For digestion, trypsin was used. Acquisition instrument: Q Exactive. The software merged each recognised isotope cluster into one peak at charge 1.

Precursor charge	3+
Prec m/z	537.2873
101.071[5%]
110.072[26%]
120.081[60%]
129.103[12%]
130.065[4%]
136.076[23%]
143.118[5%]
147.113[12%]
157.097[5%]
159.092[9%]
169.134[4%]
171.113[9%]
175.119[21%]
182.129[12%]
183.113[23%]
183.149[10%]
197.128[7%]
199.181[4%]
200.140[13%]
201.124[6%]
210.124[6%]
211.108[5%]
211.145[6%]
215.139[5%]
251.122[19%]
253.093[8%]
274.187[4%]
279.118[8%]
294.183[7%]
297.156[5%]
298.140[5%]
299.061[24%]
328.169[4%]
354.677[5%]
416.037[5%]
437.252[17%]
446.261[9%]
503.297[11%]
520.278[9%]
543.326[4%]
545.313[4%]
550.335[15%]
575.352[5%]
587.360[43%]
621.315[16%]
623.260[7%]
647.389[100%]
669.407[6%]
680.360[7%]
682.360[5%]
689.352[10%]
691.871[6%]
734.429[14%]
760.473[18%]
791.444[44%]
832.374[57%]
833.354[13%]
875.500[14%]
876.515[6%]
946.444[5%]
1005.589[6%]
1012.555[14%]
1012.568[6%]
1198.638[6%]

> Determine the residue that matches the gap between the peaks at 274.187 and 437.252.
The gap amounts to 163.065; the matching residue is tyrosine (Y) at residue mass 163.063.

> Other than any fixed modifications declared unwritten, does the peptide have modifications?
Nope.

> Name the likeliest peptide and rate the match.
QVSPWHDIPLYVR - secure

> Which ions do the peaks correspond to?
{"101.07": "a1", "110.07": "imm. H", "136.08": "imm. Y", "159.09": "imm. W", "175.12": "y1", "183.15": "internal IP-CO", "200.14": "a2", "210.12": "b2-H2O", "211.11": "b2-NH3", "211.15": "internal IP", "253.09": "internal HD", "274.19": "y2", "297.16": "b3-H2O", "298.14": "b3-NH3", "437.25": "y3", "550.34": "y4", "647.39": "y5", "691.87": "y11++", "760.47": "y6", "832.37": "b7-H2O", "833.35": "b7-NH3", "875.50": "y7", "946.44": "b8-NH3", "1012.56": "y8", "1198.64": "y9"}

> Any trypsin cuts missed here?
No.

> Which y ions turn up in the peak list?
y1, y2, y3, y4, y5, y6, y7, y8, y9 and y11.